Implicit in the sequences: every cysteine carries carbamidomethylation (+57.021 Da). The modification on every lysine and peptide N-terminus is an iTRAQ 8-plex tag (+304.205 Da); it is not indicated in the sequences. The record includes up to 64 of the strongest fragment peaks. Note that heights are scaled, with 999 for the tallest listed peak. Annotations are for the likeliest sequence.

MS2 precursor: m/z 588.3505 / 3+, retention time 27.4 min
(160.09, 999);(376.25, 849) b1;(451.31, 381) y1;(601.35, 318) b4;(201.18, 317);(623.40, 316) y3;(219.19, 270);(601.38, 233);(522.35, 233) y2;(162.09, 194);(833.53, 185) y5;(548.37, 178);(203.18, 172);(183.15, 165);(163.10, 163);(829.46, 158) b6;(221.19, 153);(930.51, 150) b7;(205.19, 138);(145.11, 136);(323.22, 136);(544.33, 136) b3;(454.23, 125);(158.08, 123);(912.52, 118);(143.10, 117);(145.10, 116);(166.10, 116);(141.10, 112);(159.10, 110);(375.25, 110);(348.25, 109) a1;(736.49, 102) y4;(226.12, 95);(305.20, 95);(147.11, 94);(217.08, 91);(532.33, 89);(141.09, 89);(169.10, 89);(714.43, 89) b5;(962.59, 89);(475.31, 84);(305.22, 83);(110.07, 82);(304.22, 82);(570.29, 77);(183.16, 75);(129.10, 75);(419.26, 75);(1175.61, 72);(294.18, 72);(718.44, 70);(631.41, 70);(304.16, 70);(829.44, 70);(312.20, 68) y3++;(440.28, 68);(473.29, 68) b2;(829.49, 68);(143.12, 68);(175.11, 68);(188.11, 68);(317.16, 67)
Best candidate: APAGIDTPLTAK
Probability: 0.99
PTMs: only the fixed ones
Mass error: -8.7 ppm
Explained intensity: 33%
Cleavages seen: 11 of 11
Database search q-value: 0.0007
Protein match: Large ribosomal subunit protein mL41 (Mrpl41, Q9CQN7)
Position in protein: 76-87
Order not shown by the fragments: none

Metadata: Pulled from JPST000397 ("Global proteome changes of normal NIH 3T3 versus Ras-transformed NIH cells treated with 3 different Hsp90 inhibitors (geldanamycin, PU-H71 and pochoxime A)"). The sample is from Mus musculus. Experimental condition: material: cultured fibroblast cells; time: 24 h treatment; medium: DMEM with 10% fetal bovine serum; mixed in run: normal NIH-3T3 and Ras-transformed NIH-3T3 cells treated with vehicle (DMSO), geldanamycin, PU-H71 or pochoxime A. Proteins were cut into peptides with trypsin. The spectra were recorded on TripleTOF 5600.